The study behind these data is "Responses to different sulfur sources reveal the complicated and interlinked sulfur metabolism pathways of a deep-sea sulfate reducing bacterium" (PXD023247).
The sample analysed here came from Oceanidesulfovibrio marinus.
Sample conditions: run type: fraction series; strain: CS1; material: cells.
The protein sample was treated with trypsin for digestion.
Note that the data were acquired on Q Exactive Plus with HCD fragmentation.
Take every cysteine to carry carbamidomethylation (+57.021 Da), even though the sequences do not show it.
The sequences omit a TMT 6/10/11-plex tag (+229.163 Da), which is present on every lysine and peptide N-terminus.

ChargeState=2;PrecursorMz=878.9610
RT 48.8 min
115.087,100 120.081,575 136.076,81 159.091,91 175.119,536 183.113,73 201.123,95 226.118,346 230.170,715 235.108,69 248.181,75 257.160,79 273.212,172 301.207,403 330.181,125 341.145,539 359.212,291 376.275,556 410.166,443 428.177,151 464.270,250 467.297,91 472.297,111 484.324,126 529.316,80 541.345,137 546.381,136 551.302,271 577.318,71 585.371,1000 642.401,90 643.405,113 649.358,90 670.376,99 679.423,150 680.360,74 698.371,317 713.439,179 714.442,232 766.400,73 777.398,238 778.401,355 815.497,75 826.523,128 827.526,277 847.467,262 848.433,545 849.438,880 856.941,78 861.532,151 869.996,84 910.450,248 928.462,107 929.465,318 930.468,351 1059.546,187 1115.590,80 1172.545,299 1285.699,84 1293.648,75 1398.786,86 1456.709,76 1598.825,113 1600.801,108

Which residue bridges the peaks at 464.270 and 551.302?
That is a gap of 87.032, so it matches serine (S) (residue mass 87.032).

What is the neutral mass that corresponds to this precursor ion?
The m/z less the proton mass (1.00728), all multiplied by 2, is 1755.907 Da.

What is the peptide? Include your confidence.
AYSFPDFDTPIVR
Confidence: near certain, 99%
Lower-ranked matches: none

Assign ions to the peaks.
| m/z | ion |
|---|---|
| 120.081 | imm F |
| 136.076 | imm Y |
| 175.119 | y1 |
| 230.170 | intact tag |
| 257.160 | y2-NH3 |
| 273.212 | a1 |
| 301.207 | b1 |
| 464.270 | b2 |
| 467.297 | y4-NH3 |
| 484.324 | y4 |
| 551.302 | b3 |
| 585.371 | y5 |
| 670.376 | a4 |
| 680.360 | b4-H2O |
| 698.371 | b4 |
| 847.467 | y7 |
| 910.450 | b6 |
| 1059.546 | y9 |
| 1172.545 | b8 |
| 1293.648 | y11 |
| 1456.709 | y12 |
Apparently also in the isolation window: ELGLALPPTGWGSAR (2+), giving b2 472.297, b3 529.316, b4 642.401, b5 713.439, b6 826.523, y9 928.462